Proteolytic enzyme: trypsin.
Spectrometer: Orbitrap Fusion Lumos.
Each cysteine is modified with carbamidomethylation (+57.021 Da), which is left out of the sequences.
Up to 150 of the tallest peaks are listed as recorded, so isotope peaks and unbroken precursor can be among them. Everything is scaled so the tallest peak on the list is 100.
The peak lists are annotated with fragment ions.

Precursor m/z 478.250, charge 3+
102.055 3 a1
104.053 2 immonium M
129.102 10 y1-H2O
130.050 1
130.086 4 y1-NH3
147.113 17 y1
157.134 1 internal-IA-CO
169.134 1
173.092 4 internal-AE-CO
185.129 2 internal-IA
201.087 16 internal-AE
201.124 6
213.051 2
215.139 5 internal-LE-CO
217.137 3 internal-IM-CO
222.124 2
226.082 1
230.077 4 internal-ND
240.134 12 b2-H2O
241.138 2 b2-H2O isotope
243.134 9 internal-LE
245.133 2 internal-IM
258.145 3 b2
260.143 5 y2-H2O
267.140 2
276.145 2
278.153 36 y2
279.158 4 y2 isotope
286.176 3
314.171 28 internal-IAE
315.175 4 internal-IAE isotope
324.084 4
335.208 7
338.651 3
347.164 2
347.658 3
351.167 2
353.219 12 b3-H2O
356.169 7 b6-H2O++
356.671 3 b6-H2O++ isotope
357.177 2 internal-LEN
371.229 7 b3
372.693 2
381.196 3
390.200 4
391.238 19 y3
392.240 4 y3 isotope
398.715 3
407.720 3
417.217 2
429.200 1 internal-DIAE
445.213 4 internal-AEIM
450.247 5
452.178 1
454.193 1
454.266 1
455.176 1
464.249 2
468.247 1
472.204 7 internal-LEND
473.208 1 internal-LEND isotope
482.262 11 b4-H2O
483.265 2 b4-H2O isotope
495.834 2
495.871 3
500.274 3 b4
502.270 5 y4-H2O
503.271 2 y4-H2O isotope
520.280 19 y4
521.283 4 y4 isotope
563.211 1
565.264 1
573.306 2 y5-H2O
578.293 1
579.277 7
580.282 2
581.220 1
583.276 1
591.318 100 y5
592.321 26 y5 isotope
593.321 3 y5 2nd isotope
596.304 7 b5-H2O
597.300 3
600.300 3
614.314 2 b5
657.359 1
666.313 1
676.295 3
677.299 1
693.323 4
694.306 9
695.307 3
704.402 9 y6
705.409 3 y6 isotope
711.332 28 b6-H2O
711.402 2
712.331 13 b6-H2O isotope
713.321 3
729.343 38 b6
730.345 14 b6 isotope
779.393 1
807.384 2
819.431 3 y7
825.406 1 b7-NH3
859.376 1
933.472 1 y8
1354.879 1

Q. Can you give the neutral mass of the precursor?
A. The expression (m/z − 1.00728) × 3 evaluates to 1431.728 Da.

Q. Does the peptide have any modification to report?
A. No, there is none to report.

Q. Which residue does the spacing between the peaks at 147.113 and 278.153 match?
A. Difference 131.040, in line with methionine (M) (residue mass 131.040).

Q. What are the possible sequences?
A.
1. EKLENDIAEIMK: 99%

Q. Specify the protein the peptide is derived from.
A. CAP-Gly domain-containing linker protein 1 (CLIP1, P30622), residues 924 to 935.

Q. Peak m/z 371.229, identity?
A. At m/z 371.229 the ion is b3, which denotes the first 3 residues (EKL), charge 1+.

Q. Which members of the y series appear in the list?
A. y1, y2, y3, y4, y5, y6, y7 and y8.

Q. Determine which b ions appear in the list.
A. b2, b3, b4, b5 and b6.